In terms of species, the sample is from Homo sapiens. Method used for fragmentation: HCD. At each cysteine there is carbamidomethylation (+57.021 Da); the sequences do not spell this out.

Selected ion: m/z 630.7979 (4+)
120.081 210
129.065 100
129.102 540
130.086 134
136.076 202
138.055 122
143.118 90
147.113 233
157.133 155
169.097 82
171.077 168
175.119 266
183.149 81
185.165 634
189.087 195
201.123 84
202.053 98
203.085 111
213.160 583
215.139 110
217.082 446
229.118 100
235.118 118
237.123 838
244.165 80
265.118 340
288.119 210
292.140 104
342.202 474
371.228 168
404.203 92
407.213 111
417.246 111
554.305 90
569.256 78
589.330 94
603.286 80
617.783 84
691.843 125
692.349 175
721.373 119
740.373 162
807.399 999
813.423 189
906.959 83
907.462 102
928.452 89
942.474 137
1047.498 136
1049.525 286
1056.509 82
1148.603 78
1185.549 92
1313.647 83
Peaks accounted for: y1 at 175.12, a2 at 189.09, b2 at 217.08, b3 at 288.12, ELK internal at 371.23, y7 2+ at 407.21, y3 at 417.25, y4 at 554.31, y12 2+ at 721.37, y7 at 813.42, y15 2+ at 906.96, y15 2+ isotope at 907.46, y8 at 928.45, y16 2+ at 942.47, y9 at 1056.51, y10 at 1185.55, y11 at 1313.65
Ranking:
#1 TDAAM[Oxidation]MAEELKKEQDTSAHLER | 50%
#2 TDAAMM[Oxidation]AEELKKEQDTSAHLER | 50%
Localization is not certain.
Measured neutral mass: 2519.162 Da